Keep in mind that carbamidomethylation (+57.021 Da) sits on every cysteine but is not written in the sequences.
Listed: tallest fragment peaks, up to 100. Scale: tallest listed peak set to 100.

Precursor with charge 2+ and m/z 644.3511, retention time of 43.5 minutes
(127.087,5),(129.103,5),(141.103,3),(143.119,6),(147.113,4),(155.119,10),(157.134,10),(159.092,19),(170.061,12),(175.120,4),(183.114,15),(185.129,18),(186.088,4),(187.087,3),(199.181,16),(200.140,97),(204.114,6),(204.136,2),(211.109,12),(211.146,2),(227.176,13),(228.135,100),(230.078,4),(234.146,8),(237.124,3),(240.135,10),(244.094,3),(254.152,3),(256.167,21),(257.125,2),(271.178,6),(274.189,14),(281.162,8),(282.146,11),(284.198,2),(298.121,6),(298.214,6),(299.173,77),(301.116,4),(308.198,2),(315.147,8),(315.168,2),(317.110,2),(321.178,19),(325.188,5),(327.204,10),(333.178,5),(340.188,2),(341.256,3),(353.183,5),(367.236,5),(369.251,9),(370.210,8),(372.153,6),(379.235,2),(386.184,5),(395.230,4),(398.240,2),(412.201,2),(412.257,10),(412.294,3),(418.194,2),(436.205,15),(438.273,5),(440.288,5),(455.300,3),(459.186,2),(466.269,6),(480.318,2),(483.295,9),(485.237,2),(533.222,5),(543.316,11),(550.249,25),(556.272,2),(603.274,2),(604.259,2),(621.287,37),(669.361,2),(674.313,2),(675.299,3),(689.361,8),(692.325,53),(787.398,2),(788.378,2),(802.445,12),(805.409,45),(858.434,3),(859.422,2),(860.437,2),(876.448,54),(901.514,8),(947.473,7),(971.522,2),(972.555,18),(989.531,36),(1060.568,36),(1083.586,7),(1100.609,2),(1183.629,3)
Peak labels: 129.103 = y1-H2O; 147.113 = y1; 157.134 = int. LA-CO; 185.129 = int. LA; 186.088 = int. AN; 200.140 = a2; 211.109 = b2-NH3; 228.135 = b2; 230.078 = int. ND; 234.146 = y2; 256.167 = int. ALA; 257.125 = int. AAN; 271.178 = a3; 281.162 = b3-H2O; 282.146 = b3-NH3; 298.214 = int. LAL; 299.173 = b3; 301.116 = int. AND; 317.110 = int. NDS; 321.178 = y3; 327.204 = int. ALAA; 369.251 = int. LALA; 370.210 = int. LAAN; 372.153 = int. AAND; 395.230 = b4-NH3; 412.257 = b4; 418.194 = y4-H2O; 436.205 = y4; 455.300 = a5; 466.269 = b5-NH3; 483.295 = b5; 533.222 = y5-NH3; 550.249 = y5; 603.274 = y6-H2O; 604.259 = y6-NH3; 621.287 = y6; 674.313 = y7-H2O; 675.299 = y7-NH3; 692.325 = y7; 787.398 = y8-H2O; 788.378 = y8-NH3; 805.409 = y8; 858.434 = y9-H2O; 859.422 = y9-NH3; 876.448 = y9; 971.522 = y10-H2O; 989.531 = y10; 1060.568 = y11
Interpretation: NLALALAANDSSK [confident]
Mods: none | Formula: C54H94N16O20 | Calculated monoisotopic mass: 1286.6830 Da | Explained intensity: 73% | Organism: Homo sapiens | Neutral mass: 1286.688 Da | Order taken from the database: N1-L2

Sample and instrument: The biological material was derived from Homo sapiens. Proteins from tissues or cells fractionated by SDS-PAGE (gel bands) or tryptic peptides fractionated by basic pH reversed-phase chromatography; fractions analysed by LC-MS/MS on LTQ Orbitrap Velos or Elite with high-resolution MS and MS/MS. The sample: clinical group: histologically normal; time: adult; material: heart; extract: basic reversed-phase peptide fractionation; method: basic reversed-phase fractionation, LTQ Orbitrap Velos; fraction: 23. Spectra were acquired by HCD fragmentation.